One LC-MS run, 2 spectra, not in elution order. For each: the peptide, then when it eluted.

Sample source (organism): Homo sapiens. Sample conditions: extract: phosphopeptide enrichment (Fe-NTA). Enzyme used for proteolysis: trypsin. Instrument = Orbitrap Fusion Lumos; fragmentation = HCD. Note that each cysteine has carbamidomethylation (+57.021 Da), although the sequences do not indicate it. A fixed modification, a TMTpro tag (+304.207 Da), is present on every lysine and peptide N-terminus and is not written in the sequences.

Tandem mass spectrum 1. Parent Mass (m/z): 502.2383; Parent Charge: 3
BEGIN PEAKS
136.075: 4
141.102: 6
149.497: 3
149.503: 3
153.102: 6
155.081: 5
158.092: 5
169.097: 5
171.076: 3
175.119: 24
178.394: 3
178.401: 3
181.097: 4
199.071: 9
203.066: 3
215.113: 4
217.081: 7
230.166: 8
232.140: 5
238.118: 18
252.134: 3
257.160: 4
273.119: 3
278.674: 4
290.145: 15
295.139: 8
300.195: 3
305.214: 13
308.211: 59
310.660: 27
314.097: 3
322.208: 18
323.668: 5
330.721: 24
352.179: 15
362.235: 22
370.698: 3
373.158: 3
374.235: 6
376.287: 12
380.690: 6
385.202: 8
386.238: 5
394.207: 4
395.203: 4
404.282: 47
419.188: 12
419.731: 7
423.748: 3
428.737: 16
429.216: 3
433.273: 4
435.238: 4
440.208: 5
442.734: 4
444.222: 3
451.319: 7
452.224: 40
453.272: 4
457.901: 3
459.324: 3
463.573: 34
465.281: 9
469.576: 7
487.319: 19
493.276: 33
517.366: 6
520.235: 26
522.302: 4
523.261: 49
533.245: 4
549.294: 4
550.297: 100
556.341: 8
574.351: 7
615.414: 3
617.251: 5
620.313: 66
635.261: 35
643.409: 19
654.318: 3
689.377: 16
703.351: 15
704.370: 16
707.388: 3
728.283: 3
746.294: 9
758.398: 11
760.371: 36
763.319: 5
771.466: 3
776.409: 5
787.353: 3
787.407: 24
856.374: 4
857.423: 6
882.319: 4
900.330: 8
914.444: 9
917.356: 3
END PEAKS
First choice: GMGPGT[+79.9663]PAGYGR
Match probability: 99%
Interpreted peaks:
y1 +R: 175.119
y2 +G: 232.140
y3 +Y: 395.203
y4 +G: 452.224
y5 +A: 523.261
y6 +P: 620.313
y6^2: 310.660
b1 +G: 362.235
b2 +M: 493.276
b3 +G: 550.297
b5 +PG: 704.370
y1-17: 158.092
y2-17: 215.113
y7-98: 703.351
y7-98^2: 352.179
y8-98: 760.371
y8-98^2: 380.690
y9-98: 857.423
y9-98^2: 429.216
y10-98: 914.444
b6-98: 787.407
a2: 465.281
a3: 522.302
p-98^3: 469.576
internal PA-28: 141.102
internal GP: 155.081
internal PA: 169.097
imm(Y): 136.075
whole tag: 305.214
tR = 19.7 min

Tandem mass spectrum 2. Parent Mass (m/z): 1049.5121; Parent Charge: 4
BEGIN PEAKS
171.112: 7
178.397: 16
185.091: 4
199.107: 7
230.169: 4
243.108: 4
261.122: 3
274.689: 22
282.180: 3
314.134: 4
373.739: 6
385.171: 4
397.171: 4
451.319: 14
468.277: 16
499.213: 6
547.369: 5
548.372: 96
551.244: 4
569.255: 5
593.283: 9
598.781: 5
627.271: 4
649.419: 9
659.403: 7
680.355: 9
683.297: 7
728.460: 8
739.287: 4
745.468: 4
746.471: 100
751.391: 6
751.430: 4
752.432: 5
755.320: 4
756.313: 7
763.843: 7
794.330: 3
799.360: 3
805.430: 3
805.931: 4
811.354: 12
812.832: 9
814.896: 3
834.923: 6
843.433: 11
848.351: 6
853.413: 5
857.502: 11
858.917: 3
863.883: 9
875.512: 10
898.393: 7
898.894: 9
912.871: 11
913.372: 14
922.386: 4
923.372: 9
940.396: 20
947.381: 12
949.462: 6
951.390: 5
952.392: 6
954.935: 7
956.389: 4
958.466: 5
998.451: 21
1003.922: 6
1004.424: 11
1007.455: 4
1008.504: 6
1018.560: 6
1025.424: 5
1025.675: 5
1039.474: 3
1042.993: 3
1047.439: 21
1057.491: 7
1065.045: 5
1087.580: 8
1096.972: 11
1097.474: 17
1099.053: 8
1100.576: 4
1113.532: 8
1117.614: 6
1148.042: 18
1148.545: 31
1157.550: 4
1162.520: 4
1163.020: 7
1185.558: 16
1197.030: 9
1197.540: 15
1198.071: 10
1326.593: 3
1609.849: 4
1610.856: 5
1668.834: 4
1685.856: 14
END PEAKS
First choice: YPDRS[+79.9663]LS[+79.9663]PEDAESLSVLSVPSPDTANQEPTPK
Match probability: 90%
Interpreted peaks:
y1 +K: 451.319
y2 +P: 548.372
y2^2: 274.689
y3 +T: 649.419
y4 +P: 746.471
y4^2: 373.739
y5 +E: 875.512
y7 +NQ: 1117.614
y11^2: 751.391
y13 +PS: 1685.856
y13^2: 843.433
b1 +Y: 468.277
b3 +PD: 680.355
b9^2: 755.320
b10^2 +D: 812.832
b11^2 +A: 848.351
b12^2 +E: 912.871
b13^2 +S: 956.389
b17^2: 1162.520
y4-18: 728.460
y5-18: 857.502
y13-17: 1668.834
y13-17^2: 834.923
b6-98: 1018.560
b7-98: 1185.558
b7-98^2: 593.283
b10-98^2: 763.843
b11-98^2: 799.360
b12-98^2: 863.883
b13-18^2: 947.381
b14-18^2: 1003.922
b14-17^2: 1004.424
b15-98^2: 1007.455
b15-18^2: 1047.439
b16-18^2: 1096.972
b16-17^2: 1097.474
b17-98^2: 1113.532
b18-18^2: 1197.030
internal PT-28: 171.112
internal PS: 185.091
internal PT: 199.107
internal NQ: 243.108
internal PDT: 314.134
internal PDTA: 385.171
internal PSPD: 397.171
internal PDTAN: 499.213
internal PSPDTA: 569.255
internal PDTANQ: 627.271
b12^2 13C: 913.372
b17^2 13C: 1163.020
b18-18^2 13C: 1197.540
tR = 100.6 min